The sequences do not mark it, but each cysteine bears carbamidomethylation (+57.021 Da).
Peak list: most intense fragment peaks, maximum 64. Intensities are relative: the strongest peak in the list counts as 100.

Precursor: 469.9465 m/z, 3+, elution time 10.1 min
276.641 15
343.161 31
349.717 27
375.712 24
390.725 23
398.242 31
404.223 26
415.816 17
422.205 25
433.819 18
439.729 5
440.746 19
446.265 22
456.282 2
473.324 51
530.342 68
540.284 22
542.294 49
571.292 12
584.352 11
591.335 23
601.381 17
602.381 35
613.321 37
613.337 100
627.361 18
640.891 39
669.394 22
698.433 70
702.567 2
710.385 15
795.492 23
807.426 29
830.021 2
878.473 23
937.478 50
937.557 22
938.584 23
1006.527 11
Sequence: AGVDKAAPPAGAVKR, 0.90
Mods: none | Chemical formula: C61H106N20O18 | Calculated monoisotopic mass: 1406.7994 Da | Cleavages seen: 10 of 14 | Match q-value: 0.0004 | Organism: Chlamydomonas reinhardtii
Ion assignments: 343.161 is b4 | 349.717 is y7^2 | 398.242 is y8^2 | 404.223 is b9^2 | 446.265 is y14^3 | 473.324 is y4 | 530.342 is y5 | 542.294 is b6 | 584.352 is y6-NH3 | 601.381 is y6 | 613.337 is b7 | 698.433 is y7 | 710.385 is b8 | 795.492 is y8 | 807.426 is b9 | 878.473 is b10 | 937.557 is y10 | 1006.527 is b12

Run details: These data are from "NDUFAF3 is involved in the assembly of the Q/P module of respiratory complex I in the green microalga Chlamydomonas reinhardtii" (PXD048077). The sample material stems from Chlamydomonas reinhardtii. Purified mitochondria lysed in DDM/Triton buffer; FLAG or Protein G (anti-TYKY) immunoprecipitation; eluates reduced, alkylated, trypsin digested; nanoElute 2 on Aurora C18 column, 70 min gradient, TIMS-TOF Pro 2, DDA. Recorded for this sample: material: purified mitochondria; extract: immunoprecipitation eluate. Protease for the digest: trypsin. Note that the instrument was Q Exactive.